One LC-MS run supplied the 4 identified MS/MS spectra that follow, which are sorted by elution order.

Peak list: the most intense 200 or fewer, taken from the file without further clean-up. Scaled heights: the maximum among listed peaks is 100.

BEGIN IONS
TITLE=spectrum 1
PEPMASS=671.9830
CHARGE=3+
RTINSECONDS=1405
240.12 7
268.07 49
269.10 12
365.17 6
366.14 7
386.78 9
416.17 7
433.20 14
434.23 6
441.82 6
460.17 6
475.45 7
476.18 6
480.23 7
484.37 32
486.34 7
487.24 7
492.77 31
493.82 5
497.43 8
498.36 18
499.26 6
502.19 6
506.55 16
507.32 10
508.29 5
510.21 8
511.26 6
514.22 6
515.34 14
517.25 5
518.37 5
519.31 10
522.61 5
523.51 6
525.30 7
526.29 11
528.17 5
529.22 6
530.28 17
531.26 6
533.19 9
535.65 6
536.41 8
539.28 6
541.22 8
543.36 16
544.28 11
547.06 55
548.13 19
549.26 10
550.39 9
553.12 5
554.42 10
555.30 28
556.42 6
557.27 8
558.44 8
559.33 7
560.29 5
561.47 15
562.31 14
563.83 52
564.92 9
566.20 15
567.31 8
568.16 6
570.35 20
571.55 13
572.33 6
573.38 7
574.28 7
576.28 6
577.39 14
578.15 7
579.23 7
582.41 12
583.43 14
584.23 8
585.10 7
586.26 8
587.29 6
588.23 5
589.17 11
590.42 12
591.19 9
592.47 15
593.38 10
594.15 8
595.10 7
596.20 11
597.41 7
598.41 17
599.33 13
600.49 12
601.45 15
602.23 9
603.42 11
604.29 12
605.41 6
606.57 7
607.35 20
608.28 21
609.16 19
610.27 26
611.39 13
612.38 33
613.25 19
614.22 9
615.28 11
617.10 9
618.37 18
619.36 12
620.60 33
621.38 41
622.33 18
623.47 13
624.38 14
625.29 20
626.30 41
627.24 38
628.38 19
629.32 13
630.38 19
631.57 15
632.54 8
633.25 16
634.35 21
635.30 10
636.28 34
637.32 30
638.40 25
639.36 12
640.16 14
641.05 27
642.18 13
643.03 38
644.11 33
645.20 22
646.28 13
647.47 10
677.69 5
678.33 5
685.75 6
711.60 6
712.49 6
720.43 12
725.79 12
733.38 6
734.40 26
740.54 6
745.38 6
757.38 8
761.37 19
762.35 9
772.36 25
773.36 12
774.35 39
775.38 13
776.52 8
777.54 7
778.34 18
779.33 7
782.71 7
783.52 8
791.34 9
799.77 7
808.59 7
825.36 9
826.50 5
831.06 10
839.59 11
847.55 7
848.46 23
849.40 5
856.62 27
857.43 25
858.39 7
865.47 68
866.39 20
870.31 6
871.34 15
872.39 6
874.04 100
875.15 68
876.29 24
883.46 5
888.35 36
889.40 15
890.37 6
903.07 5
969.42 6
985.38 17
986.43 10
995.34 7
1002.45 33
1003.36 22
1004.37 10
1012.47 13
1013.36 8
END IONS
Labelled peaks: 433.20 (y4+), 547.06 (y5+ +N), 774.35 (y7+ +NL), 888.35 (y8+ +N), 1002.45 (y9+ +N), 570.35 (y10++ +H), 825.36 (y15++), 874.04 (y16++ +P), 268.07 (b2+ +[Gln->pyro-Glu]-QR), 365.17 (b3+ +P), 633.25 (b6+ +PGN), 761.37 (b7+ +Q), 1012.47 (b9+ +NH), 563.83 (b10++ +N), 620.60 (b11++ +N), 734.40 (b13++ +NL), 791.34 (b14++ +N), 848.46 (b15++ +N), 529.22 (y5-H2O+), 615.28 (b6-H2O+), 240.12 (a2+), 548.13 (y5+ iso1), 762.35 (b7+ iso1), 775.38 (y7+ iso1), 889.40 (y8+ iso1), 1003.36 (y9+ iso1), 1013.36 (b9+ iso1)
Ranked matches:
1) [Gln->pyro-Glu]-QRPPGNQNHNNNLNNSGR, 99%

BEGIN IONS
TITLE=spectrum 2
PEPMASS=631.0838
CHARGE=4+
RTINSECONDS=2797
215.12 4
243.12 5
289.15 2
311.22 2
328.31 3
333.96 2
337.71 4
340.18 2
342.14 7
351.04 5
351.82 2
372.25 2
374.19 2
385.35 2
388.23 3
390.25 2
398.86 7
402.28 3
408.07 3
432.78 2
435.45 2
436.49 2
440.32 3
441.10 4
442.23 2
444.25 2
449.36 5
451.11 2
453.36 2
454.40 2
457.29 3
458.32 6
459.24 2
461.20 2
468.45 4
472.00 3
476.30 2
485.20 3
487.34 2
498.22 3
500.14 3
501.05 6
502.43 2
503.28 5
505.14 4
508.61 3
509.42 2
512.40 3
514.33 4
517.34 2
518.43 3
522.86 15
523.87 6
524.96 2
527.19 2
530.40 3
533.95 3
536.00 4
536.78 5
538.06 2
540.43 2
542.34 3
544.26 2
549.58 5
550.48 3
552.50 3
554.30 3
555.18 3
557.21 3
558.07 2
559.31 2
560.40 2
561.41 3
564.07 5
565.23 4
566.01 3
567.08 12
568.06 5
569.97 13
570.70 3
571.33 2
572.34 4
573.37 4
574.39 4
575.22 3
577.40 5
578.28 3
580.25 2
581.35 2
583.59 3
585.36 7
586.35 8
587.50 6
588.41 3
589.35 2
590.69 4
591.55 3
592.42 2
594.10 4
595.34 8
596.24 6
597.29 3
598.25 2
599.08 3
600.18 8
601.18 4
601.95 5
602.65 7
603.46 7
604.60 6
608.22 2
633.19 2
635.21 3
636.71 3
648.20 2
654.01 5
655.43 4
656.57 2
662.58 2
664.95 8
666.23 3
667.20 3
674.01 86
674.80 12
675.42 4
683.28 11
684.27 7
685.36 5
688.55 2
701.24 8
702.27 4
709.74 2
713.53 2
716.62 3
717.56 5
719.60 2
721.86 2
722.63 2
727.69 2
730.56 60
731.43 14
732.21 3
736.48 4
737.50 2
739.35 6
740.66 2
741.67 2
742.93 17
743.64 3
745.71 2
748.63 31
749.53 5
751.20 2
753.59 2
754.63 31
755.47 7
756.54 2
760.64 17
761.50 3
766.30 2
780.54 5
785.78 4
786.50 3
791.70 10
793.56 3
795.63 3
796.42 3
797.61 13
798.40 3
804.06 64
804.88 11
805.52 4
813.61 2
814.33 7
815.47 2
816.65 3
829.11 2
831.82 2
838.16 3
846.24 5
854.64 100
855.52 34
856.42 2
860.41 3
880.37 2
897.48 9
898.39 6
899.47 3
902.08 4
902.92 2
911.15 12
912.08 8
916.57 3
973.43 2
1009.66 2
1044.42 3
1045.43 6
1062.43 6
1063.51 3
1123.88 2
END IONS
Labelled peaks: 517.34 (y4+), 567.08 (y10++), 674.01 (y12++ +VD), 730.56 (y13++ +I), 804.06 (y14++ +F), 854.64 (y15++ +T), 569.97 (y15+++), 911.15 (y16++ +L), 760.64 (y20+++), 243.12 (b2+ +IE), 372.25 (b3+ +E), 600.18 (b5+ +NN), 701.24 (b6+ +T), 683.28 (b6-H2O+), 897.48 (b8-H2O+), 601.18 (b5+ iso1), 702.27 (b6+ iso1)
Ranked matches:
1) IEENNTLTFIVDSNANKTEIKK, 99%

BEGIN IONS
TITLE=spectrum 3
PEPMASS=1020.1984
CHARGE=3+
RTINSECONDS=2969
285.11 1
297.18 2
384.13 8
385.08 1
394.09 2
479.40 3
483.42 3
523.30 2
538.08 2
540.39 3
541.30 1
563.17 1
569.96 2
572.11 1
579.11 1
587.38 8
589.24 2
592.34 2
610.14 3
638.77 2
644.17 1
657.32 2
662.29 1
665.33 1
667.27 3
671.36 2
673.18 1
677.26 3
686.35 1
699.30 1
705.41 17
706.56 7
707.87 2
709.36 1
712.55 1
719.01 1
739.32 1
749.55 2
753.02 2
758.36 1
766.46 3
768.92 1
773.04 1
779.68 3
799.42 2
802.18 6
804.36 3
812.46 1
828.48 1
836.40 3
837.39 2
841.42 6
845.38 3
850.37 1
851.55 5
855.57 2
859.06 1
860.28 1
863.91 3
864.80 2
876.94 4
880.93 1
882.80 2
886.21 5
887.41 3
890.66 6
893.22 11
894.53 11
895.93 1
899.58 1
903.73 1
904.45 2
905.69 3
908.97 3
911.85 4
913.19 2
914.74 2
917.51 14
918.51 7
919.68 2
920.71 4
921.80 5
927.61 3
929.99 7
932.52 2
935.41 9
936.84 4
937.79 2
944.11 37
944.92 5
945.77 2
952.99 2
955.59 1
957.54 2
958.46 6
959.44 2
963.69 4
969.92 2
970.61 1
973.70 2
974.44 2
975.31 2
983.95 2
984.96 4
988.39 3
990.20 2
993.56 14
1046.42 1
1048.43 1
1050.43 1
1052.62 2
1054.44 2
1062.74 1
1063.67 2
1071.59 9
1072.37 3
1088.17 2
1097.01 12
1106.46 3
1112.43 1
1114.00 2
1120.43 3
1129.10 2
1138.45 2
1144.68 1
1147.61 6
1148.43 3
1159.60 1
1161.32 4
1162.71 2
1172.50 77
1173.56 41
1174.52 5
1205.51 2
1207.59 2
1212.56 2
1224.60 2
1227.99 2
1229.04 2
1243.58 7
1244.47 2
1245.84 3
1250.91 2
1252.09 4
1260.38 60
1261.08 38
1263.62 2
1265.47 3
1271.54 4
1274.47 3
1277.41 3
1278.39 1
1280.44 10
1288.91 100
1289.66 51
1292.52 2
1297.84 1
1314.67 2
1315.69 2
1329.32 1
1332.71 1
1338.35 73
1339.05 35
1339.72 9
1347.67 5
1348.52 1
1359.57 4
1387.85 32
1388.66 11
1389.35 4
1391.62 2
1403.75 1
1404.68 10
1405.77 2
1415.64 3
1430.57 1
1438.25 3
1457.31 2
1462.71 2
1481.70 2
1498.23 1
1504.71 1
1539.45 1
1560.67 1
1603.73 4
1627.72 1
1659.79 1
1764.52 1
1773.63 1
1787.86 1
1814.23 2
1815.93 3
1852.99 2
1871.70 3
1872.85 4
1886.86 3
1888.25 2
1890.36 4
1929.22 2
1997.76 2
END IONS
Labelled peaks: 705.41 (y7+), 917.51 (y9+ +PD), 1172.50 (y12+ +PAS), 1243.58 (y13+ +A), 1415.64 (y15+ +TA), 1097.01 (y23++), 1260.38 (y26++ +PET), 1288.91 (y27++ +G), 1338.35 (y28++ +V), 1387.85 (y29++ +V), 384.13 (b4+), 540.39 (b6+ +VG), 766.46 (b8+ +PE), 1815.93 (b19+), 1886.86 (b20+ +A), 944.11 (b20++), 1071.59 (b23++ +PAS), 1280.44 (y27-NH3++), 523.30 (b6-NH3+), 1339.72 (b14-NH3+), 935.41 (b20-H2O++ or b20-NH3++), 385.08 (b4+ iso1), 706.56 (y7+ iso1), 918.51 (y9+ iso1), 1173.56 (y12+ iso1), 1244.47 (y13+ iso1)
Ranked matches:
1) NAVVVGPETPVGVHTSVTAAPASPDPAYAGVK, 90%

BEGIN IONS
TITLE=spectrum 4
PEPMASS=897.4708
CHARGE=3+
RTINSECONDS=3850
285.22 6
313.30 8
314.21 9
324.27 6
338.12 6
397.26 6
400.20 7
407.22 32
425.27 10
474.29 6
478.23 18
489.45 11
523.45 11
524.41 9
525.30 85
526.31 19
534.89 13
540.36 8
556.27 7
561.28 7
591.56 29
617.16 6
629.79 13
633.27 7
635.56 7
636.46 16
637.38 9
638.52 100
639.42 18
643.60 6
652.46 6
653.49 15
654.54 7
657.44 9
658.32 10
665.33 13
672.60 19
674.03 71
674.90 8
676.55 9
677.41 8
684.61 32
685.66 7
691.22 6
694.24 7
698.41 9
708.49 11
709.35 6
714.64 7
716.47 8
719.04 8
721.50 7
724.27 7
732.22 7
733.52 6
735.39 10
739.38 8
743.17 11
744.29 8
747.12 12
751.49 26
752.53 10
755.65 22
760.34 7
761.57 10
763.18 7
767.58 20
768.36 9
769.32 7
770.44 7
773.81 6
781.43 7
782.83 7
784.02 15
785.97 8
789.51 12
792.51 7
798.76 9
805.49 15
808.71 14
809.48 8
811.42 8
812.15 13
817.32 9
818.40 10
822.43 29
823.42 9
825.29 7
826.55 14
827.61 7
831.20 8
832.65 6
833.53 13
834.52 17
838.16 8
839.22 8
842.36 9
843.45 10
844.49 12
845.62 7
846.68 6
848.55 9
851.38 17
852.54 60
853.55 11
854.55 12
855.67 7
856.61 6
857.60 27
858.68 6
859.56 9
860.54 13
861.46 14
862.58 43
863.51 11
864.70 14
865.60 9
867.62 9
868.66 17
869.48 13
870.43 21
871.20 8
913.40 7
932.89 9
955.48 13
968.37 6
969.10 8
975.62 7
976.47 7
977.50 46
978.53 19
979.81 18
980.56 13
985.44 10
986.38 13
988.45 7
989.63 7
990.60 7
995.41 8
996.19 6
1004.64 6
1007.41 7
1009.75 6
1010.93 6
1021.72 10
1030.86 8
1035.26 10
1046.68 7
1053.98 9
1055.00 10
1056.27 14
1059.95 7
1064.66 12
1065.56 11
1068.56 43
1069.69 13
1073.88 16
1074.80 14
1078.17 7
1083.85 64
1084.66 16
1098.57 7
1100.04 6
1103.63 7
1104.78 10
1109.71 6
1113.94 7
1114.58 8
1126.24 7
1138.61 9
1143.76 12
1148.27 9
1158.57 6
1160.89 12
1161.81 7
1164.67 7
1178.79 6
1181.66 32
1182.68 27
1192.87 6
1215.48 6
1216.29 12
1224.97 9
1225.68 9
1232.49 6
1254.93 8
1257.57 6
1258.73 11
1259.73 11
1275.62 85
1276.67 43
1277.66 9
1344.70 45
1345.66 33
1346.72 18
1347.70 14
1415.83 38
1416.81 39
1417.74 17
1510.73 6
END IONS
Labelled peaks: 525.30 (y5+), 653.49 (y6+ +Q), 767.58 (y7+ +N), 977.50 (y9+ +PI), 1064.66 (y10+ +S), 1275.62 (y12+ +PN), 638.52 (y12++), 674.03 (y13++ +A), 812.15 (y15++ +LY), 868.66 (y16++ +L), 556.27 (b4+), 684.61 (b6+ +GA), 826.55 (b8+ +AA), 955.48 (b9+ +E), 1181.66 (b11+ +LL), 1344.70 (b12+ +Y), 1415.83 (b13+ +A), 708.49 (b13++), 857.60 (b16++ +PNS), 1083.85 (b20++), 1068.56 (b10+ or y21++), 526.31 (y5+ iso1), 654.54 (y6+ iso1), 685.66 (b6+ iso1), 827.61 (b8+ iso1), 978.53 (y9+ iso1), 1182.68 (b11+ iso1), 1276.67 (y12+ iso1), 1345.66 (b12+ iso1), 1416.81 (b13+ iso1)
Ranked matches:
1) LQQWGAAAELLYAPNSPINQPPSPK, 99%

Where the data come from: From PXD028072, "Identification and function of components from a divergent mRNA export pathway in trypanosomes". The material is from Trypanosoma cruzi Dm28c. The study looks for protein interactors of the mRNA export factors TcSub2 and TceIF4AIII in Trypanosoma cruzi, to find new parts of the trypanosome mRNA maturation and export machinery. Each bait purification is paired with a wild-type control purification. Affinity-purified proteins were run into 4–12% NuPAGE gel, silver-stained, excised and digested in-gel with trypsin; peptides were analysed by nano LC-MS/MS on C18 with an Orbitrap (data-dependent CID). Recorded for this sample: strain: Dm28c; treatment: pull-down bait TcSub2. Proteolytic enzyme: trypsin. These spectra were measured on LTQ Orbitrap XL ETD. Fragment tolerance: 0.5 m/z.